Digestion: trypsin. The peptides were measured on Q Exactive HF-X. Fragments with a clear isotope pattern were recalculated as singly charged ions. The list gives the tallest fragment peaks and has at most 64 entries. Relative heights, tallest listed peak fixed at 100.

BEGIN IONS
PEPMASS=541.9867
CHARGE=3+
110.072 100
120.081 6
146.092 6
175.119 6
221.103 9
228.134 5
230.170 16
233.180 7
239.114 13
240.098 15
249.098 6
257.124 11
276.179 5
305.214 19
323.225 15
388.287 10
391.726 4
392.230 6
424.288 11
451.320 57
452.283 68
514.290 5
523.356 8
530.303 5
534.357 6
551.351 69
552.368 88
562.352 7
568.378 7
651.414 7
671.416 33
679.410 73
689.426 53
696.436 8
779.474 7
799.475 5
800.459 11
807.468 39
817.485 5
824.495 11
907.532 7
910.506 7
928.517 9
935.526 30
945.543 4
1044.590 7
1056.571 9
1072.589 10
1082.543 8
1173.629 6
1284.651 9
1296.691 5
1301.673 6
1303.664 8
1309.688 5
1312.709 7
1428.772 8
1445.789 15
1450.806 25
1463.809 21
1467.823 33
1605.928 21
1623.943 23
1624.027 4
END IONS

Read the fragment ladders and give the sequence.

The neutral mass is 1622.938 Da for the 3+ precursor at m/z 541.9867.

The y-ion series, read from the C-terminus, with a start of 19.018 (water plus a proton):
y1 451.320: +432.302 = K(+304.21)
y2 552.368: +101.048 = T
y3 689.426: +137.058 = H
y4 817.485: +128.059 = Q
y5 945.543: +128.058 = Q
Spacing between the final y ion and MH+: 678.40 = residues not identified by this step

Start at 1.007 (a proton) and follow the b series from the N-terminus:
b1 452.283: +451.276 = F with the terminal +304.21
b2 551.351: +99.068 = V
b3 679.410: +128.059 = Q
b4 807.468: +128.058 = Q
b5 935.526: +128.058 = Q
b6 1072.589: +137.063 = H
b7 1173.629: +101.040 = T
From the final b ion to the whole peptide (MH+ minus water): 432.31 = K(+304.21)

The peptide matched here is [+304.2071]-FVQQQHTK[+304.2071]; its mass is calculated as 1622.939 Da.

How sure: 0.99
Assignments: 110.072 [imm. H]; 120.081 [imm. F]; 221.103 [HT-18 internal]; 228.134 [VQ internal]; 239.114 [HT internal]; 257.124 [QQ internal]; 305.214 [whole tag]; 424.288 [a1]; 451.320 [y1]; 452.283 [b1]; 523.356 [a2]; 534.357 [y2-18]; 551.351 [b2]; 552.368 [y2]; 651.414 [a3]; 671.416 [y3-18]; 679.410 [b3]; 689.426 [y3]; 779.474 [a4]; 799.475 [y4-18]; 800.459 [y4-17]; 807.468 [b4]; 817.485 [y4]; 907.532 [a5]; 928.517 [y5-17]; 935.526 [b5]; 945.543 [y5]; 1044.590 [a6]; 1056.571 [y6-17]; 1072.589 [b6]; 1173.629 [b7]; 1623.943 [precursor]